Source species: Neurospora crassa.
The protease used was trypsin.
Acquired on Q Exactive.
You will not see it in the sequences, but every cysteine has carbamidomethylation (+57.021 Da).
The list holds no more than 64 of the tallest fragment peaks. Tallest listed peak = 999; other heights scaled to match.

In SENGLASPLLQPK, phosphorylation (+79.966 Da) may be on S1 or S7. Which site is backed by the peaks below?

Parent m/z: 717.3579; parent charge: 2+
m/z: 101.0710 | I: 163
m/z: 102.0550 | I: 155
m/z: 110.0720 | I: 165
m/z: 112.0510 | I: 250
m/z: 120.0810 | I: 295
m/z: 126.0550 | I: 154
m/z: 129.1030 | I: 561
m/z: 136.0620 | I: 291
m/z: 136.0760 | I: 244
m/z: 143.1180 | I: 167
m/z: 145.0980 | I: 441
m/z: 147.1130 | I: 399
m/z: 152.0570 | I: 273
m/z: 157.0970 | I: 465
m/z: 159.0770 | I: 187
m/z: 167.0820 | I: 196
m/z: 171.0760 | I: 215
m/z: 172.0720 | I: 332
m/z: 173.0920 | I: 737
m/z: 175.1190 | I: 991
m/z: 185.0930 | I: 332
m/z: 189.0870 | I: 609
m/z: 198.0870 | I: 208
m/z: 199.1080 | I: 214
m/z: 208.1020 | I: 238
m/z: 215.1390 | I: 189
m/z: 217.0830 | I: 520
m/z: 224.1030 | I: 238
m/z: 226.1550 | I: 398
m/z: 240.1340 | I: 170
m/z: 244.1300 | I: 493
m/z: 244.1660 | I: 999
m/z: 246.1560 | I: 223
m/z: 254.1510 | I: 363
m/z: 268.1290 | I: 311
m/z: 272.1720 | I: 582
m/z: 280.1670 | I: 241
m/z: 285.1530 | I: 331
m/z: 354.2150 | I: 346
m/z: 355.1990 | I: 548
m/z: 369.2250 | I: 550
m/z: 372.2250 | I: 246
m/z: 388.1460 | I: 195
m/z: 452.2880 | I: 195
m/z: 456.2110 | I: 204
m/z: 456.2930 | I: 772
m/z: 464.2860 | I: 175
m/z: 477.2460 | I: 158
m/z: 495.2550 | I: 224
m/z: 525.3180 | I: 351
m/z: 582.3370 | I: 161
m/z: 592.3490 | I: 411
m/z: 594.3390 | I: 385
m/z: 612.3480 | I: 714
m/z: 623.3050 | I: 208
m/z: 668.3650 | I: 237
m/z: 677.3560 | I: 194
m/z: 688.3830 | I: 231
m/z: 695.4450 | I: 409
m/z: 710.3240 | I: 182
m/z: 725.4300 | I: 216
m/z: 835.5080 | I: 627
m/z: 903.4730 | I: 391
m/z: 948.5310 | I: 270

The modification sits at S7, so the peptide is SENGLAS(+79.97)PLLQPK. The fragment evidence, b_2 at 217.0830 and b_4 at 388.1460, agrees with S7 but not with S1.

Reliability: 0.99
Fragment matches: 101.07 imm. Q; 102.06 imm. E; 129.10 y_1-H2O; 147.11 y_1; 189.09 a_2; 217.08 b_2; 226.16 y_2-H2O; 244.17 y_2; 354.22 y_3-H2O; 355.20 y_3-NH3; 372.23 y_3; 388.15 b_4; 452.29 int. PLLQ; 668.37 precursor-H3PO4 2+; 695.45 y_6; 835.51 y_8-H3PO4